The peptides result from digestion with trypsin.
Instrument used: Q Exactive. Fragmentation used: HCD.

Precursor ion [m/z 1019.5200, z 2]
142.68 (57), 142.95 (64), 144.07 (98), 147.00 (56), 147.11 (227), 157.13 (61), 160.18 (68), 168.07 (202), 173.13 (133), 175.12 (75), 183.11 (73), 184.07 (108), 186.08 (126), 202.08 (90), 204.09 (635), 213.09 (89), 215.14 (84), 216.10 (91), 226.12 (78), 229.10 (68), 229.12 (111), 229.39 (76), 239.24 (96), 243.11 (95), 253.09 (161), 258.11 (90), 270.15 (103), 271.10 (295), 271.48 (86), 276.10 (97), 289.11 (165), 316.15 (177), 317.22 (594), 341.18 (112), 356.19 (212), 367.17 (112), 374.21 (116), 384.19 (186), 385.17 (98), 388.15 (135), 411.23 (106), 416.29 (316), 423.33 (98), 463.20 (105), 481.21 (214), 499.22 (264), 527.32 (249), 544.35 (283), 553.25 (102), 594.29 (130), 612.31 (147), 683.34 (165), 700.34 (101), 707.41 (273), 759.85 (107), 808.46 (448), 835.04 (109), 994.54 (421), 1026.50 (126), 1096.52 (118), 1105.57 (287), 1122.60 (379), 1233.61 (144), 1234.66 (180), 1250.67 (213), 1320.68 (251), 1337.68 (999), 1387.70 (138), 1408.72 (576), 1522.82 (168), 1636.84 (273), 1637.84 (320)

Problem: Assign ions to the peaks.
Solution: y1 = 147.11 | y3 = 317.22 | y4 = 416.29 | y5 = 544.35 | y6 = 707.41 | y7 = 808.46 | y8 = 994.54 | y9 = 1122.60 | y10 = 1250.67 | y11 = 1337.68 | y12 = 1408.72 | y14 = 1636.84 | b3 = 202.08 | b4 = 289.11 | y5-NH3 = 527.32 | y9-NH3 = 1105.57 | b3-H2O = 184.07 | b4-H2O = 271.10 | b5-H2O = 384.19 | b6-H2O = 499.22 | b7-H2O = 612.31 | b8-H2O = 683.34 | SQ internal = 216.10 | ID internal = 229.12 | SID internal = 316.15 | y14 13C = 1637.84

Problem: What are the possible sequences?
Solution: GGSSIDLASQQWTYQVGLK, probability 99%

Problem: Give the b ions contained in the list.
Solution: b3 and b4.